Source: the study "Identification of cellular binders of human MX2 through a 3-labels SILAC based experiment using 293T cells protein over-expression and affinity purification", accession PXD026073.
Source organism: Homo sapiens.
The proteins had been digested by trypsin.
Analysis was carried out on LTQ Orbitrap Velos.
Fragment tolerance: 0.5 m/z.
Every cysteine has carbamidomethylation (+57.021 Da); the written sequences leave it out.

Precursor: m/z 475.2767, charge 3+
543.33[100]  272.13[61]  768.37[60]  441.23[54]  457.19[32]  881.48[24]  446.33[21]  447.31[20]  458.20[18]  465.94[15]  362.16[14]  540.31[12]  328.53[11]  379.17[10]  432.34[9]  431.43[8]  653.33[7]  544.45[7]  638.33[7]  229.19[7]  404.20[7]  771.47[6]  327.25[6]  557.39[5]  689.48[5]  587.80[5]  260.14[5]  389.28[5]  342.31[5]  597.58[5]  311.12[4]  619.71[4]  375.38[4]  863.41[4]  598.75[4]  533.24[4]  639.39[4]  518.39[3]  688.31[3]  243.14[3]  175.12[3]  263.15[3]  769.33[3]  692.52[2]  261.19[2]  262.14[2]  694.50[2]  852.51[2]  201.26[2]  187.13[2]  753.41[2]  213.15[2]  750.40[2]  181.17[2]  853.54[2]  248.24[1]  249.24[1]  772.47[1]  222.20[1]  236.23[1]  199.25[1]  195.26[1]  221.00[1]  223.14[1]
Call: PDLTLIDLPGITR, 0.50; else PDLTIIDLPGITR, 0.50
Leucine and isoleucine cannot be told apart here.
Peak labels under the best match: 175.12 is y1, 272.13 is y5 2+, 327.25 is b6 2+, 328.53 is y6 2+, 389.28 is y3, 432.34 is b8-H2O 2+, 441.23 is b8 2+, 446.33 is y4, 518.39 is b10 2+, 540.31 is b5, 543.33 is y5, 544.45 is y5 isotope, 653.33 is b6, 768.37 is b7, 769.33 is b7 isotope, 771.47 is y7, 772.47 is y7 isotope, 881.48 is b8